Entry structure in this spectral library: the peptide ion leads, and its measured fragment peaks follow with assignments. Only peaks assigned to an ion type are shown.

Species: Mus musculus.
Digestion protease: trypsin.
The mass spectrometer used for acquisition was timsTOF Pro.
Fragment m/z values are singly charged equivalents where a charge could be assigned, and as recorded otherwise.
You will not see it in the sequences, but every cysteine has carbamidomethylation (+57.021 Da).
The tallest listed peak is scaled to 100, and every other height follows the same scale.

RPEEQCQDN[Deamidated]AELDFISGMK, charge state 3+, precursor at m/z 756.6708
335.170	10 <y3>
383.199	7 <b3>
392.163	7 <b6-NH3^2>
422.204	21 <y4>
519.151	12 <internal-CQDN[Deamidated]>
606.731	9 <b10-NH3^2>
622.297	10 <b5-H2O>
640.303	65 <b5>
682.359	43 <y6>
793.828	7 <b13^2>
797.388	98 <y7>
800.334	39 <b6>
910.473	100 <y8>
928.397	11 <b7>
1039.515	62 <y9>
1043.418	12 <b8>
1110.558	22 <y10>
1141.427	19 <b9-NH3>
1158.450	53 <b9>
1225.571	7 <y11>
1229.479	10 <b10>
1340.520	17 <b11-H2O>
1358.528	7 <b11>
Reliability: 0.99